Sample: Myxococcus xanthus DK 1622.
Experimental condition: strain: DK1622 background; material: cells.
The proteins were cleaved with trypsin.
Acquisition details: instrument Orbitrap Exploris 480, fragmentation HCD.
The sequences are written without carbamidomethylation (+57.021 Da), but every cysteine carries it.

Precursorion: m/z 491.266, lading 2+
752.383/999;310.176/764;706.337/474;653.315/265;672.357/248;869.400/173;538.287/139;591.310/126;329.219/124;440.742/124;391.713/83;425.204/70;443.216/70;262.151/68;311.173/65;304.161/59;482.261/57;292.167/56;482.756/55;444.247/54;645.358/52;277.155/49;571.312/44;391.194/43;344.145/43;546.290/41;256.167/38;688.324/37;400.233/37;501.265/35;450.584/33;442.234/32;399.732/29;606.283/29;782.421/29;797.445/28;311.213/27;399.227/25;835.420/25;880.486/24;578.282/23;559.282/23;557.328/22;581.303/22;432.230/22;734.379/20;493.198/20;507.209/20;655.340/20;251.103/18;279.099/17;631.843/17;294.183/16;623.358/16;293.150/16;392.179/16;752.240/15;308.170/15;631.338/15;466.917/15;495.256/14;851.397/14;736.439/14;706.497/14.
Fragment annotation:
m/z 310.176: y2
m/z 425.204: y3
m/z 538.287: y4
m/z 653.315: y5
m/z 752.383: y6
m/z 880.486: y7
m/z 440.742: y7(2+)
m/z 329.219: b3
m/z 444.247: b4
m/z 557.328: b5
m/z 672.357: b6
m/z 835.420: b7
m/z 292.167: y2-H2O
m/z 293.150: y2-NH3
m/z 734.379: y6-H2O
m/z 432.230: y7-NH3(2+)
m/z 482.261: p-H2O(2+)
m/z 482.756: p-NH3(2+)
m/z 251.103: internal-DY-CO
m/z 279.099: internal-DY
m/z 344.145: internal-DID
m/z 443.216: internal-VDID
m/z 507.209: internal-DIDY
Putative peptide: TKVDIDYK
Reliability: 99%
Explained intensity: 63% | Source protein: Hypoxanthine phosphoribosyltransferase (hpt, Q1D299) | Protein's organism: Myxococcus xanthus | Neutral mass: 980.517 Da | Order not fixed by the main ion series: none
Likely co-fragmented peptide: LYDTVESR (2+), giving y2 262.151, b2 277.155, y3 391.194, b3 392.179, y5 591.310, y6 706.337, y7 869.400